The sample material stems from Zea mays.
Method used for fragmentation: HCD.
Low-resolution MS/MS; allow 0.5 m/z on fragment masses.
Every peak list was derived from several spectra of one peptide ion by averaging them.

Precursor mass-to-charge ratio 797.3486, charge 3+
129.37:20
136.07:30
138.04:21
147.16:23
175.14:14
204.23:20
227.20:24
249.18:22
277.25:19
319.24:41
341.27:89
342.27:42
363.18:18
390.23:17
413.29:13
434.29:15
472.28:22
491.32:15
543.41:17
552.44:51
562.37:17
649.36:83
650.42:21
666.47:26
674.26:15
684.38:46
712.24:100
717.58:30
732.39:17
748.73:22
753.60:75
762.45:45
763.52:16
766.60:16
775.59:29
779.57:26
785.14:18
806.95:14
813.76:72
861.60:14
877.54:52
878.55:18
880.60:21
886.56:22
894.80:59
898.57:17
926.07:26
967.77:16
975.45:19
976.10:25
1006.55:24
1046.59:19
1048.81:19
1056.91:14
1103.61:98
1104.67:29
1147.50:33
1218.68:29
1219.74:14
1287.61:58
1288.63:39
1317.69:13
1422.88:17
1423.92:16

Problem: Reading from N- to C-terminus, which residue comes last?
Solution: Arginine (R).

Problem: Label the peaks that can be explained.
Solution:
y1 175.14
y3 319.24
y4 434.29
y5 562.37
y6 649.36
y7 762.45
y8 877.54
y9 1006.55
y10 1103.61
y10^2 552.44
y11 1218.68
b3 472.28
b5 684.38
b7 898.57
b10 1287.61
y10-H2O^2 543.41
y6 isotope 650.42
y7 isotope 763.52
y8 isotope 878.55
y10 isotope 1104.67
y11 isotope 1219.74
b10 isotope 1288.63

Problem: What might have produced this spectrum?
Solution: EWRPDITC(cam)NDPEDISQDGSR
Reliability: almost certain, 99%

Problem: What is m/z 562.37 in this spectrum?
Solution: At m/z 562.37 the ion is y5, which denotes the last 5 residues (QDGSR), charge 1+.

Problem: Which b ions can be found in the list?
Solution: b3, b5, b7 and b10.